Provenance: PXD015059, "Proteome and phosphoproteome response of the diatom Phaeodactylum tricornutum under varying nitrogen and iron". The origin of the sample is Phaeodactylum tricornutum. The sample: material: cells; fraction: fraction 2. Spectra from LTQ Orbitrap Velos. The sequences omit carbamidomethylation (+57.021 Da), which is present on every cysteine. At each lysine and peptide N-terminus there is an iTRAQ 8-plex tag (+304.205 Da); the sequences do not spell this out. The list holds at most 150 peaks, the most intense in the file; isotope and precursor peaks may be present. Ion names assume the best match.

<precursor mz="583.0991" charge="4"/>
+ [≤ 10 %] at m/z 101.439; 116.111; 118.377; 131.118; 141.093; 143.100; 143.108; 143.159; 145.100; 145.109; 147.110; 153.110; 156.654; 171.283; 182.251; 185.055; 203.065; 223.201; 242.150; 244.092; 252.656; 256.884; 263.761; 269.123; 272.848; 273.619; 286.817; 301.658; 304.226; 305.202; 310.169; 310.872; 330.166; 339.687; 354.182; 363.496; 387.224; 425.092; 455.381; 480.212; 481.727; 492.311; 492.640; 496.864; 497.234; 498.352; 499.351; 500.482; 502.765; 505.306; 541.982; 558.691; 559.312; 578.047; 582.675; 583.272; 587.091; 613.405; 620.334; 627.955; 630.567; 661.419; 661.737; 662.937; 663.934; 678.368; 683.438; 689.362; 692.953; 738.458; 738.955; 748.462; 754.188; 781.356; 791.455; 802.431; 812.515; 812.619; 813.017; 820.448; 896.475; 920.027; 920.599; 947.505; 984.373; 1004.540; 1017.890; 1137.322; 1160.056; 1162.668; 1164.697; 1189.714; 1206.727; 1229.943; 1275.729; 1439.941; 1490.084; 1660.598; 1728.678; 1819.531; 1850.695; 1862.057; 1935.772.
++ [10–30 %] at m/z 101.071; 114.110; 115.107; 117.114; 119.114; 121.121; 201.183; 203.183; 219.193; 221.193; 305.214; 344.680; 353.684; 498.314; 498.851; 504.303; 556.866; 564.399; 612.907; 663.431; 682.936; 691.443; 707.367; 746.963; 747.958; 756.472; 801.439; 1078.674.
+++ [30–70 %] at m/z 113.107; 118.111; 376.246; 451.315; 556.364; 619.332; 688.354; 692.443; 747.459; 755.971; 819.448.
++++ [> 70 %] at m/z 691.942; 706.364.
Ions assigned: 451.32 y1 +K | 564.40 y2 +L | 498.85 y3++ +K | 556.36 y4++ +D | 612.91 y5++ +L | 663.43 y6++ +T | 691.94 y7++ +G | 755.97 y8++ +Q | 812.52 y9++ +L | 376.25 b1 +A | 504.30 b2 +Q | 619.33 b3 +D | 706.36 b4 +S | 819.45 b5 +L | 947.51 b6 +Q | 682.94 y7-H2O++ | 746.96 y8-H2O++ | 747.46 y8-NH3++ | 688.35 b4-H2O | 801.44 b5-H2O | 678.37 a4 | 791.46 a5 | 185.06 internal-DS-H2O | 203.07 internal-DS | 242.15 internal-LQ | 244.09 internal-QD | 330.17 internal-TLD | 661.42 internal-LDK | 101.07 imm(Q) | 305.21 whole tag | 113.11 tag reporter | 114.11 tag reporter | 115.11 tag reporter | 116.11 tag reporter | 117.11 tag reporter | 118.11 tag reporter | 119.11 tag reporter | 121.12 tag reporter | 499.35 y3++ iso1 | 505.31 b2 iso1 | 556.87 y4++ iso1 | 613.41 y5++ iso1 | 620.33 b3 iso1 | 663.93 y6++ iso1 | 683.44 y7-H2O++ iso1 | 689.36 b4-H2O iso1 | 692.44 y7++ iso1 | 692.95 y7++ iso2 | 707.37 b4 iso1 | 747.96 y8-NH3++ iso1 | 748.46 y8-NH3++ iso2 | 756.47 y8++ iso1 | 802.43 b5-H2O iso1 | 813.02 y9++ iso1 | 820.45 b5 iso1
Leading candidate: AQDSLQGTLDKLK - 0.99
Modifications: only the fixed ones
Chemical formula: C81[13C]21H177N26[15N]3O31
Mass error: -4.6 ppm
Neutral mass: 2328.367 Da